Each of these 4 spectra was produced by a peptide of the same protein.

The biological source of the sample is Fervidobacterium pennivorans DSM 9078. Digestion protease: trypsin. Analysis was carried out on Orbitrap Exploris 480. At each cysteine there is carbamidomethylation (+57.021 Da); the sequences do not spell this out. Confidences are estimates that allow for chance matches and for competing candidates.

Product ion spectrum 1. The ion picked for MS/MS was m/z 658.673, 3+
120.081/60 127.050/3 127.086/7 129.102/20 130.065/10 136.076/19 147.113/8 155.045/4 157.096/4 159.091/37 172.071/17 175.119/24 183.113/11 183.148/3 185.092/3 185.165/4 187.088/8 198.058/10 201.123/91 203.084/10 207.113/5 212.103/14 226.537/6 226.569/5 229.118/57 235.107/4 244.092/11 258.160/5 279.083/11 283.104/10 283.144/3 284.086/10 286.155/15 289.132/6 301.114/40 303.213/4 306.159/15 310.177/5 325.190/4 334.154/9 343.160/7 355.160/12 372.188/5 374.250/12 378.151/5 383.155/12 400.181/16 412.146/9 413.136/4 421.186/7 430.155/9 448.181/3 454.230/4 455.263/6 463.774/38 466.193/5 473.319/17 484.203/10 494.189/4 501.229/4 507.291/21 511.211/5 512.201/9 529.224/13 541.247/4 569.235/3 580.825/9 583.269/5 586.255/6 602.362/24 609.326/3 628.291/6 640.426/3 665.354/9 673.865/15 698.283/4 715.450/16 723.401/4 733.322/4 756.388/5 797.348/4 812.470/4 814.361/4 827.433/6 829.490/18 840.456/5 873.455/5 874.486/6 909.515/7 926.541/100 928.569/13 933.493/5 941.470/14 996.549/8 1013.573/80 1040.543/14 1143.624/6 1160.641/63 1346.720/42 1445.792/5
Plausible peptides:
* VEGNEVWFSPNLEVAKR, probability 0.99
Peak identities: 120.081 immonium F; 157.096 int. SP-CO; 159.091 immonium W; 172.071 int. GN; 175.119 y1; 185.092 int. SP; 201.123 a2; 207.113 int. FS-CO; 212.103 int. PN; 229.118 b2; 235.107 int. FS; 244.092 int. NE; 258.160 int. VW-CO; 283.104 int. EGN-H2O; 286.155 int. VW; 301.114 int. EGN; 303.213 y2; 306.159 int. WF-CO; 334.154 int. WF; 343.160 int. NEV; 372.188 a4; 374.250 y3; 383.155 b4-NH3; 400.181 b4; 421.186 int. WFS; 430.155 int. EGNE; 454.230 int. PNLE; 455.263 y8-NH3++; 463.774 y8++; 473.319 y4; 501.229 a5; 507.291 y9++; 511.211 b5-H2O; 512.201 b5-NH3; 529.224 b5; 580.825 y10++; 602.362 y5; 628.291 b6; 665.354 y11-NH3++; 673.865 y11++; 715.450 y6; 723.401 y12++; 797.348 b7-NH3; 812.470 y7-NH3; 829.490 y7; 873.455 y15++; 909.515 y8-NH3; 926.541 y8; 996.549 y9-NH3; 1013.573 y9; 1143.624 y10-NH3; 1160.641 y10; 1346.720 y11; 1445.792 y12

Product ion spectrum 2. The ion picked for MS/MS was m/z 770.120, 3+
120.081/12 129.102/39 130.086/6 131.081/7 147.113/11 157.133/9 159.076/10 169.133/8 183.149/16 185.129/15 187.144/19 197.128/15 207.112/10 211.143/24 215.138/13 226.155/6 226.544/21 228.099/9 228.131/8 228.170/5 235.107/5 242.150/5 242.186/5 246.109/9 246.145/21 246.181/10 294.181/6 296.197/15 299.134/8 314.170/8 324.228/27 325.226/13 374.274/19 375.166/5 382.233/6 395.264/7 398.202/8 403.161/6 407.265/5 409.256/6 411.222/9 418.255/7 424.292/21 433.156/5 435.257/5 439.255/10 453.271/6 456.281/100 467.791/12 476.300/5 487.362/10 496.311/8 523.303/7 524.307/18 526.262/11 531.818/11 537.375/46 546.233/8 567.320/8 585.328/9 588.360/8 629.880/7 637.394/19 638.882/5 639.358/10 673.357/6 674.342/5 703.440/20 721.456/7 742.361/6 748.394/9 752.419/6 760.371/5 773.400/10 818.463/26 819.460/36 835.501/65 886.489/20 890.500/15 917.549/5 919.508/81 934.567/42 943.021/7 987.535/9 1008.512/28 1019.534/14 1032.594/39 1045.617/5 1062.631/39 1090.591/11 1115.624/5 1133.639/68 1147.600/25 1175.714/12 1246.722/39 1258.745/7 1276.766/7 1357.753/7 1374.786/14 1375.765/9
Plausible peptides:
* KPVVLPSNVQLTITDSEIKVK, probability 0.99
Peak identities: 129.102 y1-H2O; 130.086 y1-NH3; 147.113 y1; 169.133 int. PV-CO; 183.149 int. LP-CO; 187.144 int. LT-CO; 197.128 int. PV; 211.143 int. LP; 215.138 int. LT; 226.155 b2; 228.170 y2-H2O; 242.150 int. QL; 242.186 int. IK; 246.181 y2; 296.197 int. PVV; 299.134 int. PSN; 325.226 b3; 374.274 y3; 398.202 int. PSNV; 407.265 b4-NH3; 409.256 b8-H2O++; 418.255 b8++; 424.292 b4; 433.156 int. TDSE; 456.281 int. QLTI; 467.791 b9++; 487.362 y4; 523.303 b10-NH3++; 526.262 int. PSNVQ; 531.818 b10++; 537.375 b5; 567.320 y10++; 588.360 b11++; 629.880 b12-H2O++; 638.882 b12++; 703.440 y6; 721.456 b7; 818.463 y7; 835.501 b8; 886.489 y16++; 917.549 b9-NH3; 919.508 y8; 934.567 b9; 943.021 y17++; 1032.594 y9; 1045.617 b10-NH3; 1062.631 b10; 1115.624 y10-H2O; 1133.639 y10; 1175.714 b11; 1246.722 y11; 1258.745 b12-H2O; 1276.766 b12; 1357.753 y12-NH3; 1374.786 y12
Likely interfering peptide: SASFGAEAPLYEAVK (2+, m/z 770.39): 159.076 b2; 246.109 b3; 819.460 y7; 890.500 y8; 1019.534 y9; 1147.600 y11

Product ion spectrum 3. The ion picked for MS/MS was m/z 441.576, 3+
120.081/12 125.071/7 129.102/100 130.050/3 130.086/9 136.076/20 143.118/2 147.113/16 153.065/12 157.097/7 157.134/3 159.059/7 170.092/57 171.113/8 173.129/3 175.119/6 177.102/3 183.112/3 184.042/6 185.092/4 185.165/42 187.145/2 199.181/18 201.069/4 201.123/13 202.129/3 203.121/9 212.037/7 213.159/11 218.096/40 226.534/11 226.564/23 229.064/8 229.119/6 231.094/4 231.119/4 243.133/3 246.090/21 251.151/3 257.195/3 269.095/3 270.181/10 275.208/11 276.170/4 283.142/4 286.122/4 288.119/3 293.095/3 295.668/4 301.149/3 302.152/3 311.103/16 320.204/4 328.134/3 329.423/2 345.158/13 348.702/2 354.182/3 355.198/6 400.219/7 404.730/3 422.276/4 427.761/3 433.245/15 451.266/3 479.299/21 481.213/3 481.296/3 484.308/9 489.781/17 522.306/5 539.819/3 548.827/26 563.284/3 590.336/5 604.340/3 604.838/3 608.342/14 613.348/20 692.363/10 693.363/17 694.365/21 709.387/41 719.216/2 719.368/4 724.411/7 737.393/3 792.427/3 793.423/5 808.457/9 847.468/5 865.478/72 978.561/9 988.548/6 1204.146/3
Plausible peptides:
* NMVIGVTEGFKK, probability 0.99
Peak identities: 120.081 immonium F; 129.102 y1-H2O; 130.086 y1-NH3; 147.113 y1; 218.096 a2; 229.064 b2-NH3; 246.090 b2; 257.195 y2-H2O; 270.181 int. VIG; 275.208 y2; 288.119 int. TEG; 295.668 y5-H2O++; 328.134 b3-NH3; 345.158 b3; 355.198 y6++; 404.730 y7++; 422.276 y3; 433.245 y8++; 479.299 y4; 489.781 y9++; 604.838 y11++; 608.342 y5; 692.363 y6-NH3; 709.387 y6; 808.457 y7; 847.468 y8-H2O; 865.478 y8; 978.561 y9

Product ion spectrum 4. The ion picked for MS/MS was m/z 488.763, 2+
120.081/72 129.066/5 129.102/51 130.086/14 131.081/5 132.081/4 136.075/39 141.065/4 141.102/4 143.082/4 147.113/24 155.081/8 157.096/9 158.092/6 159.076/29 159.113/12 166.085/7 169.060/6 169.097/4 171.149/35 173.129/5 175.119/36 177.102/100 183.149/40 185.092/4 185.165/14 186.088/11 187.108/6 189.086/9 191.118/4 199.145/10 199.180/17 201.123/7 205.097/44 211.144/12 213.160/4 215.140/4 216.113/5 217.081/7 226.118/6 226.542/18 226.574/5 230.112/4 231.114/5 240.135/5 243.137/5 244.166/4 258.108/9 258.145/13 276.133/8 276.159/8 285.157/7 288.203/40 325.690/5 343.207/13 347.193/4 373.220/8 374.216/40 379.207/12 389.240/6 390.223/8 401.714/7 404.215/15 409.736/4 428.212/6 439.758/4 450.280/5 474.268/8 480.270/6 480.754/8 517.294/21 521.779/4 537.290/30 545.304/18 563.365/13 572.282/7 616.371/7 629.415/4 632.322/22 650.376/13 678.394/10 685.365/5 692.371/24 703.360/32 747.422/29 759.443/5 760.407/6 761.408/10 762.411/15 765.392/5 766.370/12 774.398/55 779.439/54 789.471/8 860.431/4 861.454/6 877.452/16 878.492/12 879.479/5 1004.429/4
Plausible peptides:
* VGQFAADIR, probability 0.99
Peak identities: 120.081 immonium F; 129.102 a2; 157.096 b2; 158.092 y1-NH3; 175.119 y1; 258.108 int. AAD; 285.157 b3; 288.203 y2; 401.714 y7-H2O++; 474.268 y4; 545.304 y5; 692.371 y6; 860.431 y8-NH3; 877.452 y8
Likely interfering peptide: VVTDIFKR (2+, m/z 489.29): 199.145 b2; 450.280 y3; 563.365 y4; 678.394 y5; 779.439 y6

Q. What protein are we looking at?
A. Large ribosomal subunit protein uL6 (rplF, H9UD82).

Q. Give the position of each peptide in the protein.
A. KPVVLPSNVQLTITDSEIKVK (7-27), VEGNEVWFSPNLEVAKR (45-61), NMVIGVTEGFKK (81-92), VGQFAADIR (148-156).

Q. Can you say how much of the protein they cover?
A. The covered part amounts to 59 of 184 residues (32%).